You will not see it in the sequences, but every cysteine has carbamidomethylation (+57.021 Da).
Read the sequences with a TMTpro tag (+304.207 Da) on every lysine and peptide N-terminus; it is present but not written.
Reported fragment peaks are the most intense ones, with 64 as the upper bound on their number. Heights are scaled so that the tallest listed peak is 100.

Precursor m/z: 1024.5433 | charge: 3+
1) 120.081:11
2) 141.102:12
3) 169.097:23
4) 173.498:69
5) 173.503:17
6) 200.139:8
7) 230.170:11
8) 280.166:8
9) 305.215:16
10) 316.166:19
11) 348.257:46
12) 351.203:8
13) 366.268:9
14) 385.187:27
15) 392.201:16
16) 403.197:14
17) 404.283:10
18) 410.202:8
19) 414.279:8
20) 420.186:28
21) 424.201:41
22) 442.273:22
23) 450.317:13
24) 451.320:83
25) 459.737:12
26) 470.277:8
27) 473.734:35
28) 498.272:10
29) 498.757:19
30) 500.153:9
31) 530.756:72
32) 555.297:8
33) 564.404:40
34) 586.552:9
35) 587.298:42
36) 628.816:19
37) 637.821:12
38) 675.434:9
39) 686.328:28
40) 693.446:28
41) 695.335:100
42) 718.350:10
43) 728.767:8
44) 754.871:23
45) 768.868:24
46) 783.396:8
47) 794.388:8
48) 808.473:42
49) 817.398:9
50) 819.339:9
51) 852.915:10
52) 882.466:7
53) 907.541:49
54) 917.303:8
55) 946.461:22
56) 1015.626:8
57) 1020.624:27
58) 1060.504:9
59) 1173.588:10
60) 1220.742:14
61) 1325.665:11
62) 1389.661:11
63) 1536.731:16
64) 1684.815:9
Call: HM(ox)EEVNLTDFPAFSIIVDELK (prob. 99%)
Precursor error: -3.3 ppm
Explained intensity: 68%
Cleavages seen: 18 of 20
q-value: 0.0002
Protein's organism: Rattus norvegicus
Observed mass: 3070.608 Da
Peak identities: 120.081 = imm F | 141.102 = internal-PA-28 | 169.097 = internal-PA | 305.215 = intact tag | 316.166 = internal-FPA | 403.197 = internal-PAFS | 414.279 = a1 | 424.201 = b4^2 | 442.273 = b1 | 451.320 = y1 | 473.734 = b5^2 | 530.756 = b6^2 | 564.404 = y2 | 587.298 = b7^2 | 628.816 = b8-18^2 | 637.821 = b8^2 | 675.434 = y3-18 | 686.328 = b9-18^2 | 693.446 = y3 | 695.335 = b9^2 | 718.350 = b3 | 768.868 = b10^2 | 783.396 = b4-64 | 808.473 = y4 | 817.398 = b11^2 | 852.915 = b12^2 | 882.466 = b5-64 | 907.541 = y5 | 946.461 = b5 | 1020.624 = y6 | 1060.504 = b6 | 1173.588 = b7 | 1220.742 = y8 | 1325.665 = b9-64 | 1389.661 = b9 | 1536.731 = b10

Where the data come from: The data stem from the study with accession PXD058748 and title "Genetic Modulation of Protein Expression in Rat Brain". Taxon: Rattus norvegicus. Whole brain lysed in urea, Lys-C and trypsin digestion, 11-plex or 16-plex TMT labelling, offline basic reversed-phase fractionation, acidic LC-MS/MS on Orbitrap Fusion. Sample details: material: whole brain. The protease used was trypsin. Instrument: Orbitrap Fusion (fragmentation by HCD).